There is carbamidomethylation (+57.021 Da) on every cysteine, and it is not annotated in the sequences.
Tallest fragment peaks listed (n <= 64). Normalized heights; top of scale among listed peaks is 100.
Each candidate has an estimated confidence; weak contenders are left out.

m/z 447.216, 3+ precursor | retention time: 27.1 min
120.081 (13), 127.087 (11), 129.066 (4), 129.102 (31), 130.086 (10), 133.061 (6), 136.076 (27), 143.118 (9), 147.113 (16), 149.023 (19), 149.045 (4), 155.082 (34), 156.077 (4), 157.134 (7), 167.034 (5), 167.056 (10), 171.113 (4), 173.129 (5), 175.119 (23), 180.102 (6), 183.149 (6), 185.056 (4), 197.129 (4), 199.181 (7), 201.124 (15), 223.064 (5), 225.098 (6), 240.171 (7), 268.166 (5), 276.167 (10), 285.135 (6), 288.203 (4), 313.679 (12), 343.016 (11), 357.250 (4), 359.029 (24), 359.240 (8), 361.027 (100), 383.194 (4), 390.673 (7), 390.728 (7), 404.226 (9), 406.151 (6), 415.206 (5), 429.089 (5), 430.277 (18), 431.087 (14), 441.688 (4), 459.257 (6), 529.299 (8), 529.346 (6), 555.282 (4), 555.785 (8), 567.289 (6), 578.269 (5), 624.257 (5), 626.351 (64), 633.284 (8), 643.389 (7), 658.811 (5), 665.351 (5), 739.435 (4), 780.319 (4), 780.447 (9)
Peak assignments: 175.119 -> y1 +R, 288.203 -> y2 +L, 359.240 -> y3 +A, 430.277 -> y4 +A, 529.346 -> y5 +V, 643.389 -> y6 +N, 780.447 -> y7 +H, 390.728 -> y7²⁺, 459.257 -> y8²⁺ +H, 406.151 -> b6²⁺, 120.081 -> immonium F
Putative peptide: DCFHHNVAALR
Estimated confidence: 99%
Also possible: -
Chemical formula: C57H86N20O16S; Backbone bonds with an ion: 8 of 10; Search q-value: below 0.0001; Precursor neutral mass: 1338.626 Da; Order taken from the database: D1-F3

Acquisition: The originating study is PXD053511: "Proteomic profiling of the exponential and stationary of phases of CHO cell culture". The sample analysed here came from Cricetulus griseus. Recorded for this sample: strain: CHO-K1GS (non-antibody producing); material: cell pellet; medium: CD FortiCHO with 4 mM L-glutamine; treatment: cycloheximide before harvest; dose: 100 µg/ml for 5 min; time: 96 h (exponential phase). Digestion of the proteins employed trypsin. Spectra were acquired by HCD fragmentation; the instrument was Orbitrap Eclipse.